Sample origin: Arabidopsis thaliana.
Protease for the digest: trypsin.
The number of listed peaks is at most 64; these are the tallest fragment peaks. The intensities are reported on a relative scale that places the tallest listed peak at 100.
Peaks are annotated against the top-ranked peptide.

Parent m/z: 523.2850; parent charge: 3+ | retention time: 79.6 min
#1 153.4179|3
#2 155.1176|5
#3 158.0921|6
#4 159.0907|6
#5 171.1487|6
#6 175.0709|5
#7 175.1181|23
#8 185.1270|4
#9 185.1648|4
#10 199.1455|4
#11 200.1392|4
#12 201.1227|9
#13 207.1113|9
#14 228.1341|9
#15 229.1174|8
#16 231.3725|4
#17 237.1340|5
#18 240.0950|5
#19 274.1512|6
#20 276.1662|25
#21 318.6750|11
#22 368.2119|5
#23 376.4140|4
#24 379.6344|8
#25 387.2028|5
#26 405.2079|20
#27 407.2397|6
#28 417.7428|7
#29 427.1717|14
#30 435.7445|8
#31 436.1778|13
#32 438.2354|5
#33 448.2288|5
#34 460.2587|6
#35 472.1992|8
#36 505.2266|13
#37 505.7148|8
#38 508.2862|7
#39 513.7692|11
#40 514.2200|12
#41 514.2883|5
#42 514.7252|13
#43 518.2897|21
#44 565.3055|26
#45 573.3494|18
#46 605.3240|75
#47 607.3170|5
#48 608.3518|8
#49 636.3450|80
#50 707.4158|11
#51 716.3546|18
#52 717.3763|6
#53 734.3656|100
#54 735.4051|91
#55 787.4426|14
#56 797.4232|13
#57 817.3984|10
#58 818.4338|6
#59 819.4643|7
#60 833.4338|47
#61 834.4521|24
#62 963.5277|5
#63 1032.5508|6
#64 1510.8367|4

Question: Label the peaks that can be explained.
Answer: {"175.1181": "y1", "276.1662": "y2", "405.2079": "y3", "518.2897": "y4", "605.3240": "y5", "734.3656": "y6", "833.4338": "y7", "237.1340": "b2", "407.2397": "b4", "508.2862": "b5", "565.3055": "b6", "636.3450": "b7", "318.6750": "b7++", "735.4051": "b8", "368.2119": "b8++", "417.7428": "b9++", "963.5277": "b10", "158.0921": "y1-NH3", "387.2028": "y3-H2O", "716.3546": "y6-H2O", "274.1512": "b6-H2O++", "1032.5508": "b11-H2O", "608.3518": "a7", "707.4158": "a8", "171.1487": "int. VV-CO", "199.1455": "int. VV", "201.1227": "int. SL", "228.1341": "int. GAV", "229.1174": "int. VE"}

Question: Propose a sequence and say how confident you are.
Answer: HVGITGAVVESLETR
Probability: 0.99

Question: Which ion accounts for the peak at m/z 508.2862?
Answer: You are looking at b5 at m/z 508.2862, which corresponds to the first 5 residues (HVGIT), charge 1+.

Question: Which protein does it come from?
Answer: Metal ion-binding protein (At3g62010, F4IX22), residues 978 to 992 (shared; other genes: 1).

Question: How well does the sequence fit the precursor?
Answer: That is an error of -2.2 ppm, since the calculated m/z is 523.2861.

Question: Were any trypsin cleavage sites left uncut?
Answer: Count: 0.